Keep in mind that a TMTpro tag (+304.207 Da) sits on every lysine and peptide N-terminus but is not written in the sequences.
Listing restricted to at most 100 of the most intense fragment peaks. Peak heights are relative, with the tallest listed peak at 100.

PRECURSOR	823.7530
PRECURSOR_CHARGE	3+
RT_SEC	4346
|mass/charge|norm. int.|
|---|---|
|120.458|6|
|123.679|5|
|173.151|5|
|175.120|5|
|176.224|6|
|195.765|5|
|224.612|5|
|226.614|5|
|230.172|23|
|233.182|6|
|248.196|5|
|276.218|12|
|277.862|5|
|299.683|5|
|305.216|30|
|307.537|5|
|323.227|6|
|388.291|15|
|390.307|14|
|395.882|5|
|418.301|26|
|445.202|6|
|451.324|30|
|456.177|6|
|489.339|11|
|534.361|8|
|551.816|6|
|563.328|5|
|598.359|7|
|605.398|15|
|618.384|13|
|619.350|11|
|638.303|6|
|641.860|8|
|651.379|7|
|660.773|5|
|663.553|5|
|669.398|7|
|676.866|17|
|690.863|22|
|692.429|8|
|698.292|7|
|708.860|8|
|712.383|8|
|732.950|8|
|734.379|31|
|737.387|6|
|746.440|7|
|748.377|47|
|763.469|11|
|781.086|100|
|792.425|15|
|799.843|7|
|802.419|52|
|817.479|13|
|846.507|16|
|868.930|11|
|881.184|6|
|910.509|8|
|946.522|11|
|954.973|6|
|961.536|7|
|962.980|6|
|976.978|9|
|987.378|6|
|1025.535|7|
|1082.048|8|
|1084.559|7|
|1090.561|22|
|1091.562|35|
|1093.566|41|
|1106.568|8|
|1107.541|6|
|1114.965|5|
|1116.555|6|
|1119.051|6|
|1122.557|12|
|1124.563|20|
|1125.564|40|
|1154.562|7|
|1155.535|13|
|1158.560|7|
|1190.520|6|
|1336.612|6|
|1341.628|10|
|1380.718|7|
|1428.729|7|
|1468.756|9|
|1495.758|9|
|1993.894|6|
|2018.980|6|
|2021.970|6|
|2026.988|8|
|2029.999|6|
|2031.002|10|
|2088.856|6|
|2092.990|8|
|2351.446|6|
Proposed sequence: LAEQAERYDDM(ox)ASAM(ox)K
Confidence: firm, 99%
Modifications: oxidation on M11 and oxidation on M15
Molecular formula: C91[13C]14H171N23[15N]4O36S2
Theoretical neutral mass: 2468.2173 Da
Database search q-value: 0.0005
Taxon: Mus musculus
Neutral mass: 2468.237 Da
Order taken from the database: Y8-D9, M11-S13
Peaks accounted for:
451.32,y1 +K
598.36,y2 +M(ox)
299.68,y2 2+
669.40,y3 +A
418.30,b1 +L
489.34,b2 +A
618.38,b3 +E
746.44,b4 +Q
817.48,b5 +A
946.52,b6 +E
551.82,b7 2+ +R
1380.72,b9 +YD
690.86,b9 2+
1495.76,b10 +D
748.38,b10 2+
534.36,y2-CH4SO
605.40,y3-CH4SO
692.43,y4-CH4SO
763.47,y5-CH4SO
910.51,y6-CH4SO
1025.54,y7-CH4SO
390.31,a1
802.42,precursor-CH4SO 3+
305.22,cleaved tag

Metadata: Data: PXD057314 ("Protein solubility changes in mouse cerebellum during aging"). The sample comes from Mus musculus. The sample: run type: fraction series; material: cerebellum; fraction: 64. Cleaved with trypsin. The measurements used Orbitrap Exploris 480 as the mass spectrometer and HCD for fragmentation.